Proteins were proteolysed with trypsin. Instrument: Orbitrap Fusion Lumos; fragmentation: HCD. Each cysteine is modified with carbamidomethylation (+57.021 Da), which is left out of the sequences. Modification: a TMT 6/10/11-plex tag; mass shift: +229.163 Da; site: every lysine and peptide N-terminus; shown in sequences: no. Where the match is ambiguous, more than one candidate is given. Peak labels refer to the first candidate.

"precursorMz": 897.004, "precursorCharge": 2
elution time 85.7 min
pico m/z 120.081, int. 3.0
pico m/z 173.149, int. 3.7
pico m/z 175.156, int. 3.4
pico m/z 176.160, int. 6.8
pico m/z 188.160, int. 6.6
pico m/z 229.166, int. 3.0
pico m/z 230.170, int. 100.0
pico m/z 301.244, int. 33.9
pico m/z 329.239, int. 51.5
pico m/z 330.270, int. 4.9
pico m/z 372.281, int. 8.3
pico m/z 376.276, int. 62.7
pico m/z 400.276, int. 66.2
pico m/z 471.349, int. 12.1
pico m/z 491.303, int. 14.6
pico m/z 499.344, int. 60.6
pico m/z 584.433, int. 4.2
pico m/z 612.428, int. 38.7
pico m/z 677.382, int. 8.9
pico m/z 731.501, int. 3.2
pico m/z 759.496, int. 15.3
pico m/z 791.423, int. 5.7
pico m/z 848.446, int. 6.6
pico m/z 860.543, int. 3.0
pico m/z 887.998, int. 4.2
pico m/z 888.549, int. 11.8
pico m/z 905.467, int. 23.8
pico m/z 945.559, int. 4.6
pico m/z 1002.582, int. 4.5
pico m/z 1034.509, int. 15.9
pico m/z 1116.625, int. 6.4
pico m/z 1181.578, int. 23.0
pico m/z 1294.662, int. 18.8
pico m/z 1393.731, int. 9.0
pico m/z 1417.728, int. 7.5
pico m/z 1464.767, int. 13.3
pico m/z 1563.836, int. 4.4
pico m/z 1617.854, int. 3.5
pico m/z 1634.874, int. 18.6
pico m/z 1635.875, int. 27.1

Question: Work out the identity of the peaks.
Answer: whole tag 230.170, b2 400.276, y1 376.276, b3 499.344, b1 329.239, b4 612.428, a1 301.244, y6 905.467, y8 1181.578, y9 1294.662, y7 1034.509, b5 759.496, y2 491.303, y11 1464.767, a3 471.349, y10 1393.731, y3 677.382, a2 372.281, b11 1417.728, y5 848.446, b9 1116.625, y4 791.423, b7 945.559, b8 1002.582, a4 584.433, parent-H2O(2+) 887.998, a5 731.501, imm F 120.081

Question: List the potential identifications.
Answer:
* VAVLFEGGNWDK (confidence 0.99)

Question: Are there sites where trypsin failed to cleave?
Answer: No, none.

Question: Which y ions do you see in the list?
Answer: y1, y2, y3, y4, y5, y6, y7, y8, y9, y10 and y11.

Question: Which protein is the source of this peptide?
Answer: DUF3252 domain-containing protein (Synpcc7942_2257, Q31KY2), residues 32 to 43; the same sequence is also encoded elsewhere (other genes: 1).